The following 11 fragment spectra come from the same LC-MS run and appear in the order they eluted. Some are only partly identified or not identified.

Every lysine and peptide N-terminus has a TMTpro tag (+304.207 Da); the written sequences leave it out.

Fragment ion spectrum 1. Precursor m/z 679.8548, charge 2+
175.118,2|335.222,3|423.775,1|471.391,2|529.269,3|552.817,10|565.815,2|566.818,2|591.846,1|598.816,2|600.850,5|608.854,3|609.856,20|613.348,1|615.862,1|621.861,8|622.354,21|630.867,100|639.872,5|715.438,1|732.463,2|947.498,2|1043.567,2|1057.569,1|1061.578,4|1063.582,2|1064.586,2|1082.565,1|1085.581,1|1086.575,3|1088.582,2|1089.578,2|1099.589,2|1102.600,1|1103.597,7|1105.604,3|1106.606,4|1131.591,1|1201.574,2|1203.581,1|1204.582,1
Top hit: not identified

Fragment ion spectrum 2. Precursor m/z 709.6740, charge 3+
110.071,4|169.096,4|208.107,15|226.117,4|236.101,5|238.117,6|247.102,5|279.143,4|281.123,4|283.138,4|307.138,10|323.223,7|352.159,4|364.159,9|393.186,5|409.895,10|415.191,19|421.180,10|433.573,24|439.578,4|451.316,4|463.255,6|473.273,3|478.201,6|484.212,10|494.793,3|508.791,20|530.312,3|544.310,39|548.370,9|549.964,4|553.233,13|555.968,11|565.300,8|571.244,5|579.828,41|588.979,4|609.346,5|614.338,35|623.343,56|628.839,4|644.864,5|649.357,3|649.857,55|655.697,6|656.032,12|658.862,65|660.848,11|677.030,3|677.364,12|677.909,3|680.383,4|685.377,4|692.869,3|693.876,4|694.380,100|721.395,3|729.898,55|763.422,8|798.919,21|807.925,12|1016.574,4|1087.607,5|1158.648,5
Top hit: RPAASSAAAASAAASS(ph)PAGGGG, 90%; alternatively RPAASSAAAASAAAS(ph)SPAGGGG, 10%
Theoretical neutral mass: 2126.0078 Da; Share of listed intensity explained: 65%; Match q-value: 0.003
Assignments (first sequence):
169.096: int. PA
226.117: int. PAG
247.102: y4
283.138: int. PAGG
415.191: y6
473.273: b7++
484.212: y7-H3PO4
508.791: b8++
544.310: b9++
571.244: y8-H3PO4
579.828: b10++
614.338: b11-H2O++
623.343: b11++
649.857: b12-H2O++
658.862: b12++
685.377: b13-H2O++
694.380: b13++
729.898: b14++
807.925: b16-H3PO4++
1016.574: b8
1087.607: b9
1158.648: b10

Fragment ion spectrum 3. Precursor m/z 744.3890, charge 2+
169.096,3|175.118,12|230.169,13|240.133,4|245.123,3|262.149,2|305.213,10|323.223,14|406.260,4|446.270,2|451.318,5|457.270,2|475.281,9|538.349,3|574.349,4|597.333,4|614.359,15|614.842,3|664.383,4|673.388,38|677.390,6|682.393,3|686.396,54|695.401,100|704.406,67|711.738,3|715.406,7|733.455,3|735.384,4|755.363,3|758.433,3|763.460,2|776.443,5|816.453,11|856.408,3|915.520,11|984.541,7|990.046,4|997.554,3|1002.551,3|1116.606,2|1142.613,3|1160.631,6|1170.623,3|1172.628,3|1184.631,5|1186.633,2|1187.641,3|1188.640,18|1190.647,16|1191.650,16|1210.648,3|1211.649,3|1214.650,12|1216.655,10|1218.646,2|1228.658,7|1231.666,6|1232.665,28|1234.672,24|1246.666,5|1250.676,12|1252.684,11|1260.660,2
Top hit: TS(ph)VTTPAALSR, 98%
Theoretical neutral mass: 1486.7717 Da; Share of listed intensity explained: 33%
Assignments:
175.118: y1
240.133: int. PAA
245.123: y2-NH3
262.149: y2
305.213: whole tag
406.260: b1
446.270: y4
475.281: b2-H3PO4
574.349: b3-H3PO4
597.333: y6-NH3
614.359: y6
695.401: precursor-H3PO4++
715.406: y7
735.384: precursor-H2O++
755.363: b4-H2O
776.443: b5-H3PO4
816.453: y8
856.408: b5-H2O
915.520: y9
984.541: y10-H3PO4

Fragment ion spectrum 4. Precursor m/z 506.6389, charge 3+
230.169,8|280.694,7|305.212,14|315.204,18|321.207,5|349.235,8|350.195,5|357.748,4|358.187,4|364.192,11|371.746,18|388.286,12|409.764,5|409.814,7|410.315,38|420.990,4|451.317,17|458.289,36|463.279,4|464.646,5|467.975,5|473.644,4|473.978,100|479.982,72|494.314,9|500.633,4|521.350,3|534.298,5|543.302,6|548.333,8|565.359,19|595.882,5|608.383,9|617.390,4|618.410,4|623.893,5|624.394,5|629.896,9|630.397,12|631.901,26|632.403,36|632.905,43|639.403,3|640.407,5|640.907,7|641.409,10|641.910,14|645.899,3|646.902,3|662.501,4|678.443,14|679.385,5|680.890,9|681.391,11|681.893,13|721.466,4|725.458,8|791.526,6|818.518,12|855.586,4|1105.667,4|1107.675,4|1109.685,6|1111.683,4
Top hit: VRS(ph)ILNK, 99%
Theoretical neutral mass: 1516.8988 Da; Share of listed intensity explained: 31%; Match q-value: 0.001
Assignments:
280.694: b2++
305.212: whole tag
315.204: b3-H3PO4++
364.192: b3++
371.746: b4-H3PO4++
451.317: y1
473.978: precursor-H3PO4+++
500.633: precursor-H2O+++
534.298: b6++
548.333: y2-NH3
565.359: y2
678.443: y3
791.526: y4

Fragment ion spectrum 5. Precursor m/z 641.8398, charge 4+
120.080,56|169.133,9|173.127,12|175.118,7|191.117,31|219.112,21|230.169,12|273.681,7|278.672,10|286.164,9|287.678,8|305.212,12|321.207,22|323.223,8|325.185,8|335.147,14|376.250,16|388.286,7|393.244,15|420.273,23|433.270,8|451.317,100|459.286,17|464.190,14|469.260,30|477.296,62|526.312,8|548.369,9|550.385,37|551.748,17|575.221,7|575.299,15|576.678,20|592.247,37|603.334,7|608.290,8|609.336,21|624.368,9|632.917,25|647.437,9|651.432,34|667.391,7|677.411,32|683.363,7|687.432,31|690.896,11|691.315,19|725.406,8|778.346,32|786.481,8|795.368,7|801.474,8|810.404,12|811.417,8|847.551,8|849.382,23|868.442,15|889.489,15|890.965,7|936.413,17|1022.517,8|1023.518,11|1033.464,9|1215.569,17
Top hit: ATPLNSES(ph)PVRT(ph)PVTVK, 95%
Theoretical neutral mass: 2563.3309 Da; Share of listed intensity explained: 33%; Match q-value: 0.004
Assignments:
305.212: whole tag
325.185: int. PLN
376.250: b1
451.317: y1
459.286: b2-H2O
477.296: b2
550.385: y2
651.432: y3
687.432: b4
690.896: y9++
725.406: y10-H3PO4++
801.474: b5
810.404: b12-H3PO4++
847.551: y5

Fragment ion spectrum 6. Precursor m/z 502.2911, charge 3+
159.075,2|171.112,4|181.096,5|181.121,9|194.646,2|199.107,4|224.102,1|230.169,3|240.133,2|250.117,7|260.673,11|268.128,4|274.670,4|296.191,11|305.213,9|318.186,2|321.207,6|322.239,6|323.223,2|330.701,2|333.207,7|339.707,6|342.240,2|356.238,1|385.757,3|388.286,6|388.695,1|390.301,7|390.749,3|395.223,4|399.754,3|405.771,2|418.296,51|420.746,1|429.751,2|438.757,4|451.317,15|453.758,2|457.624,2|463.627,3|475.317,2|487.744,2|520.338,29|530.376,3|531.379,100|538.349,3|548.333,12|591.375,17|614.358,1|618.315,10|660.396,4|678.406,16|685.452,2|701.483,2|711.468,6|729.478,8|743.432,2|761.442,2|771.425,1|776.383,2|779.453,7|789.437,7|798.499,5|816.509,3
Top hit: IIPTSAS(ph)K, 99%
Theoretical neutral mass: 1503.8559 Da; Share of listed intensity explained: 72%; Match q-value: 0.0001
Assignments:
159.075: int. SA
171.112: int. PT-CO
181.096: int. PT-H2O
199.107: int. PT
260.673: y2-H3PO4++
296.191: y3-H3PO4++
305.213: whole tag
339.707: y4-H3PO4++
388.695: y4++
390.301: a1
418.296: b1
438.757: y6-H3PO4++
451.317: y1
487.744: y6++
520.338: y2-H3PO4
531.379: b2
591.375: y3-H3PO4
618.315: y2
678.406: y4-H3PO4
701.483: a4
711.468: b4-H2O
729.478: b4
776.383: y4
779.453: y5-H3PO4
798.499: b5-H2O
816.509: b5

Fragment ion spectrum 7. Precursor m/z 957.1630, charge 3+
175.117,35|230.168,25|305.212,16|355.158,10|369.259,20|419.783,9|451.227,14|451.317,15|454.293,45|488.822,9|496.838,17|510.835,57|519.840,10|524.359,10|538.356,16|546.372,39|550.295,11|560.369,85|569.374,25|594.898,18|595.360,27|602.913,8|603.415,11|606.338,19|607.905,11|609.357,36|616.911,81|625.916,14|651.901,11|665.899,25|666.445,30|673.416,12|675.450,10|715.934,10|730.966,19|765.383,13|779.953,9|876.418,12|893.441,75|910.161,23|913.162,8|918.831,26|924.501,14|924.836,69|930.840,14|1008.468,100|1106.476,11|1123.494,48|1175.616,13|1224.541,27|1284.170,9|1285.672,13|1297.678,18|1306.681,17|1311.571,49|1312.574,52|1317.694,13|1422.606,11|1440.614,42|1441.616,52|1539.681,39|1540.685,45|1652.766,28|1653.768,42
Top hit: KTS(ph)LVIVESTDDQSQVFER, 95%
Theoretical neutral mass: 2868.4767 Da; Share of listed intensity explained: 68%; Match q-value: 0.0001
Assignments:
175.117: y1
305.212: whole tag
369.259: b1++
419.783: b2++
451.227: y3
454.293: b3-H3PO4++
510.835: b4-H3PO4++
550.295: y4
560.369: b5-H3PO4++
609.357: b5++
616.911: b6-H3PO4++
665.899: b6++
666.445: b7-H3PO4++
730.966: b8-H3PO4++
765.383: y6
779.953: b8++
876.418: y15++
893.441: y7
924.501: precursor-H3PO4+++
1008.468: y8
1106.476: y9-NH3
1123.494: y9
1224.541: y10
1311.571: y11
1312.574: y11 isotope
1422.606: y12-H2O
1440.614: y12
1441.616: y12 isotope
1539.681: y13
1540.685: y13 isotope
1652.766: y14
1653.768: y14 isotope

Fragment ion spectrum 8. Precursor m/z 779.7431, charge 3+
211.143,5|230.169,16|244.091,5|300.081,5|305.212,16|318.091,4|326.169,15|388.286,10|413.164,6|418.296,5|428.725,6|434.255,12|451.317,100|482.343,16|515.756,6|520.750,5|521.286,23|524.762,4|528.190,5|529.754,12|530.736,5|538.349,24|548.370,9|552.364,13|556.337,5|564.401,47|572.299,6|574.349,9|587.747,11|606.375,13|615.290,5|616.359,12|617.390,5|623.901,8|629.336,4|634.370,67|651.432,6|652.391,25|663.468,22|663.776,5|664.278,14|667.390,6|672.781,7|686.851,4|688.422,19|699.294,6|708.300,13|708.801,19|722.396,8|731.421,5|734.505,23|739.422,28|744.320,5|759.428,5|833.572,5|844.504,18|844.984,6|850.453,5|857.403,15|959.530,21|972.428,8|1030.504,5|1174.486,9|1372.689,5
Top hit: SS(ph)LGQDSDSTAAVAVLK, 70%; alternatively S(ph)SLGQDSDSTAAVAVLK, 20%
Assignments (first sequence):
300.081: int. DSD-H2O
305.212: whole tag
318.091: int. DSD
451.317: y1
564.401: y2
574.349: b3-H3PO4
663.468: y3
734.505: y4
759.428: b5-H3PO4
833.572: y5
857.403: b5
972.428: b6
1174.486: b8

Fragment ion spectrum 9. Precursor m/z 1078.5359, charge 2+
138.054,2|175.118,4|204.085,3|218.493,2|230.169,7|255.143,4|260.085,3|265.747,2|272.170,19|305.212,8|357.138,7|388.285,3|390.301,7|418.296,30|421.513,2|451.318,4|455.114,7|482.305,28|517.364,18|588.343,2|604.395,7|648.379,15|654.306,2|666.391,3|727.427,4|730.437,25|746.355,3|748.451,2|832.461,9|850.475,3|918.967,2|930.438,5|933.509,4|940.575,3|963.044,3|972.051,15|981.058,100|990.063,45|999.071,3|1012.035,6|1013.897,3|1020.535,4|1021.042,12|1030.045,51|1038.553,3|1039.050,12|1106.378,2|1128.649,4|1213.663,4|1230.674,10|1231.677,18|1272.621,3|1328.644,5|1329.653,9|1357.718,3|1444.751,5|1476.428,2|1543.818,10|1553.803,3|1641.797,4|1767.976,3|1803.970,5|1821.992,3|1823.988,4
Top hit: IVSGS(ph)PISTPSPS(ph)PLPR, 90%; alternatively IVSGS(ph)PISTPS(ph)PSPLPR, 10%
Theoretical neutral mass: 2155.0652 Da; Share of listed intensity explained: 35%
Assignments (first sequence):
175.118: y1
255.143: y2-NH3
272.170: y2
305.212: whole tag
390.301: a1
418.296: b1
482.305: y4
517.364: b2
604.395: b3
648.379: y6-H3PO4
730.437: b5-H3PO4
746.355: y6
832.461: y8-H3PO4
930.438: y8
933.509: y9-H3PO4
940.575: b7-H3PO4
1020.535: b7-H2O
1038.553: b7
1128.649: b9-H3PO4
1230.674: y12-H3PO4
1328.644: y12

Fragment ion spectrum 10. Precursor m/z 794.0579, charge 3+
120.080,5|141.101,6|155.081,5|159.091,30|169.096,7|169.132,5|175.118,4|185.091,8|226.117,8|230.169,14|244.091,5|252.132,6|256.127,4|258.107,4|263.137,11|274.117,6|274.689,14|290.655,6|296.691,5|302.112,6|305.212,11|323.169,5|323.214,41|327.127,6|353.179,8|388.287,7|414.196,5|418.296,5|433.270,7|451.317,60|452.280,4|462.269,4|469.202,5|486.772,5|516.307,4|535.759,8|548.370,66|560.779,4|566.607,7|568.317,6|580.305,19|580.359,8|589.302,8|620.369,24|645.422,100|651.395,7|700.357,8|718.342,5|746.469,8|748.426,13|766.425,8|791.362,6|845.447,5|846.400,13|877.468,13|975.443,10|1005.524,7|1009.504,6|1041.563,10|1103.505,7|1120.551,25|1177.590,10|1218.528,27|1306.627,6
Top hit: FS(ph)VQEQDWETTPPK, 98%
Theoretical neutral mass: 2379.1645 Da; Share of listed intensity explained: 65%; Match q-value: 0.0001
Assignments:
120.080: F immonium
159.091: W immonium
244.091: int. QD
258.107: int. QE
274.117: int. DW-CO
274.689: y2++
302.112: int. DW
305.212: whole tag
323.214: y3++
451.317: y1
452.280: b1
548.370: y2
620.369: b3-H3PO4
645.422: y3
718.342: b3
746.469: y4
748.426: b4-H3PO4
846.400: b4
877.468: b5-H3PO4
975.443: b5
1005.524: b6-H3PO4
1103.505: b6
1120.551: b7-H3PO4
1218.528: b7
1306.627: b8-H3PO4

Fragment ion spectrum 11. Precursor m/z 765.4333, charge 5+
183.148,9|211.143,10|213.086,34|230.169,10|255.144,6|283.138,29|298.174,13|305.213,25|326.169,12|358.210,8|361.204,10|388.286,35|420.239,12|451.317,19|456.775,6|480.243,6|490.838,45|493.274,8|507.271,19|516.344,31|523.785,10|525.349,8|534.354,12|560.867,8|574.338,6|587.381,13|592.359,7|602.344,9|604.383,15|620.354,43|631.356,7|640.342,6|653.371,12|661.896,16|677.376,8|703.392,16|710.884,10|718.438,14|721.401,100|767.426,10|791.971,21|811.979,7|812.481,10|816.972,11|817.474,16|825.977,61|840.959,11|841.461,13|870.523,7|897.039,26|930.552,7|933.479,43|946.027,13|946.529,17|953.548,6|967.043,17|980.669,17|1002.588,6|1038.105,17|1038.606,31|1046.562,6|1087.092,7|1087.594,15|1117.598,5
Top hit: DSITPDIATKPGQPLFLDSAS(ph)PKK, 98%
Theoretical neutral mass: 3822.1326 Da; Share of listed intensity explained: 86%; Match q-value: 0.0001
Assignments:
183.148: int. PL-CO
211.143: int. PL
213.086: int. PD
283.138: int. PGQ
305.213: whole tag
326.169: int. PDI
358.210: int. PLF
420.239: b1
451.317: y1
490.838: y3++
493.274: int. PGQPL
507.271: b2
516.344: int. TK-H2O
525.349: y4-H3PO4++
534.354: int. TK
560.867: y5-H3PO4++
574.338: y4++
587.381: int. KPG
592.359: a3
602.344: b3-H2O
604.383: y6-H3PO4++
620.354: b3
640.342: int. PGQPLF
653.371: y6++
661.896: y7-H3PO4++
703.392: b4-H2O
710.884: y7++
718.438: y8-H3PO4++
721.401: b4
767.426: y8++
791.971: y9-H3PO4++
816.972: b10-H2O++
817.474: b10-H2O++ isotope
825.977: b10++
840.959: y9++
841.461: y9++ isotope
897.039: y11-H3PO4++
930.552: int. PDIATK
933.479: b6
946.027: y11++
946.529: y11++ isotope
967.043: b13++
980.669: y3
1038.105: y14-H3PO4++
1038.606: y14-H3PO4++ isotope
1046.562: b7
1087.092: y14++
1087.594: y14++ isotope
1117.598: b8

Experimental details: The sample: fraction: 7. Enzyme: trypsin. Fragmentation technique: HCD.